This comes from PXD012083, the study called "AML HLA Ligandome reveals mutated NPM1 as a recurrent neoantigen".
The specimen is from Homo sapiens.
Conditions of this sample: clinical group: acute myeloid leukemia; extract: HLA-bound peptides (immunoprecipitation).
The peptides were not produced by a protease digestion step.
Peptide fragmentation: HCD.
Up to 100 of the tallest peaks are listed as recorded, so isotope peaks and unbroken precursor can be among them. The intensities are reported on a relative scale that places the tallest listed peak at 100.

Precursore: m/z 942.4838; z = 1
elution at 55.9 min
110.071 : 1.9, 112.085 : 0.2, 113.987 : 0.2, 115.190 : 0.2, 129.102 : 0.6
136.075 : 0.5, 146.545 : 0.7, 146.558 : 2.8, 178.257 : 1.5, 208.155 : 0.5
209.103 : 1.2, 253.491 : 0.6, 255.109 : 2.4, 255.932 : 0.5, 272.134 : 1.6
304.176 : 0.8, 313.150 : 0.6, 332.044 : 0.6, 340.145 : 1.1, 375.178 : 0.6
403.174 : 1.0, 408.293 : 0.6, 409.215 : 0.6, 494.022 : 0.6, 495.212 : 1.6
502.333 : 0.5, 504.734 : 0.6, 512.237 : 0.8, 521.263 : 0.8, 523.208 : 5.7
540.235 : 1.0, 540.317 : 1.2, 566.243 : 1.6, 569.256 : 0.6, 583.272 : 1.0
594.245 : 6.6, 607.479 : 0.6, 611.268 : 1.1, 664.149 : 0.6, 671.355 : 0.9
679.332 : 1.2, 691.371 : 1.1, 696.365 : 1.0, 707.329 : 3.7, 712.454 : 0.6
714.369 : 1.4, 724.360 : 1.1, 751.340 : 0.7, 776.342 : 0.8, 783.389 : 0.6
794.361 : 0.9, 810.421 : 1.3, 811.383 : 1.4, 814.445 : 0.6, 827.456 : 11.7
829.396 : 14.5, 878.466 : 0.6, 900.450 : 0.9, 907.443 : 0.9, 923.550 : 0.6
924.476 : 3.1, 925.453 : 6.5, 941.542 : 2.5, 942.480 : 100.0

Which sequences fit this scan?
DRMHALSL (very strong)

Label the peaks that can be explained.
942.480 prec
827.456 y7
594.245 b5-NH3
925.453 prec-NH3
523.208 b4-NH3
707.329 b6-NH3
924.476 prec-H2O
110.071 Imm-H
272.134 b2
811.383 b7
810.421 y7-NH3
209.103 int HA
540.317 y5
611.268 b5
724.360 b6
340.145 int MHA
403.174 b3
540.235 b4
696.365 a6
794.361 b7-NH3
671.355 y6
512.237 a4
375.178 a3
783.389 a7

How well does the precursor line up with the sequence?
We calculate m/z 942.4826, so the error is +1.3 ppm.